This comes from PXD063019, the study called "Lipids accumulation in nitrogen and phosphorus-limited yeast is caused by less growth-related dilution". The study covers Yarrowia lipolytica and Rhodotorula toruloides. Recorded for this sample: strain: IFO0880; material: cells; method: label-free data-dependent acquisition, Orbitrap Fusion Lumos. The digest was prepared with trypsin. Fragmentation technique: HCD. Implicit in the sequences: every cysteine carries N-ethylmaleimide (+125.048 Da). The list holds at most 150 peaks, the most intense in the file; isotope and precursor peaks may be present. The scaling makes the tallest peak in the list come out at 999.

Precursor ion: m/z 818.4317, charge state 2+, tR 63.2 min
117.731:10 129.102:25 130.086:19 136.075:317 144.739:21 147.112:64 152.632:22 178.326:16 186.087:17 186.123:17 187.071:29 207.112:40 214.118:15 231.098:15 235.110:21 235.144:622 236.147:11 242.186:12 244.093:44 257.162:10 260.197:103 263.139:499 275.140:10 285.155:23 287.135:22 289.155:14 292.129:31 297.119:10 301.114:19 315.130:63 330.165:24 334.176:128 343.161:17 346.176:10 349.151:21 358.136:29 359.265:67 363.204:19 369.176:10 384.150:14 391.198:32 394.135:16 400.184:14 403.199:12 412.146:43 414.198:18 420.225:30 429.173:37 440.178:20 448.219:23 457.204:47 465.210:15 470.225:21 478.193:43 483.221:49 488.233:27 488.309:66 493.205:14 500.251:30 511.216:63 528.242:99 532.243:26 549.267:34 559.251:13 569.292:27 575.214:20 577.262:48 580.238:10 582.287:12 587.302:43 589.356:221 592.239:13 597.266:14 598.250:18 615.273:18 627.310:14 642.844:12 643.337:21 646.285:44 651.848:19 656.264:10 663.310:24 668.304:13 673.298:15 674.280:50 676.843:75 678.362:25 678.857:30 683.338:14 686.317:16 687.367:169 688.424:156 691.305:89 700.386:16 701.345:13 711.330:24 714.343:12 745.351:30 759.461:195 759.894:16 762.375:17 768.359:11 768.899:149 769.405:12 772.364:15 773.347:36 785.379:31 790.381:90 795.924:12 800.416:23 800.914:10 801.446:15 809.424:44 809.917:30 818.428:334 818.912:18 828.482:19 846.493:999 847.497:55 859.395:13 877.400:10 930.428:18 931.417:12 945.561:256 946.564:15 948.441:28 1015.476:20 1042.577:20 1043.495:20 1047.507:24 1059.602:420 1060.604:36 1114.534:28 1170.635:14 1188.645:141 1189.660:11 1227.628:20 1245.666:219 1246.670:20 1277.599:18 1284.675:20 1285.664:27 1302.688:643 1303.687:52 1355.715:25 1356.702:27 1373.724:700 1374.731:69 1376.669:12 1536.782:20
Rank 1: VYAGGENVSAVTEVLK
P(correct): 99%
Molecular formula: C72H118N18O25
Monoisotopic mass: 1634.8516 Da
Precursor mass error: -1.7 ppm
Matched intensity: 84%
Bonds covered: 15 of 15
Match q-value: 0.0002
Peak assignments:
129.10: y1-H2O+
130.09: y1-NH3+
136.08: immonium Y
147.11: y1+
186.09: int. AGG
186.12: int. NV-CO
187.07: int. GE
207.11: int. YA-CO
214.12: int. NV
231.10: int. TE
235.11: int. YA
235.14: a2+
236.15: a2+ isotope
242.19: y2-H2O+
244.09: int. EN
260.20: y2+
263.14: b2+
292.13: int. YAG
301.11: int. GEN
315.13: int. AGGE
330.17: int. VTE
334.18: b3+
343.16: int. ENV
349.15: int. YAGG
358.14: int. GGEN
359.27: y3+
363.20: a4+
391.20: b4+
400.18: int. GENV
420.23: a5+
448.22: b5+
488.31: y4+
549.27: a6+
559.25: b6-H2O+
577.26: b6+
589.36: y5+
642.84: y13-H2O++
643.34: y13-NH3++
651.85: y13++
663.31: a7+
673.30: b7-H2O+
674.28: b7-NH3+
678.36: y14-H2O++
678.86: y14-NH3++
687.37: y14++
688.42: y6+
691.31: b7+
759.46: y7+
759.89: y15-H2O++
768.90: y15++
769.41: y15++ isotope
772.36: b8-H2O+
773.35: b8-NH3+
809.42: prec-H2O++
818.43: prec++
828.48: y8-H2O+
846.49: y8+
847.50: y8+ isotope
859.40: b9-H2O+
877.40: b9+
930.43: b10-H2O+
931.42: b10-NH3+
945.56: y9+
946.56: y9+ isotope
948.44: b10+
1042.58: y10-NH3+
1047.51: b11+
1059.60: y10+
1060.60: y10+ isotope
1170.64: y11-H2O+
1188.65: y11+
1245.67: y12+
1246.67: y12+ isotope
1277.60: b13+
1284.68: y13-H2O+
1285.66: y13-NH3+
1302.69: y13+
1303.69: y13+ isotope
1355.72: y14-H2O+
1356.70: y14-NH3+
1373.72: y14+
1374.73: y14+ isotope
1376.67: b14+
1536.78: y15+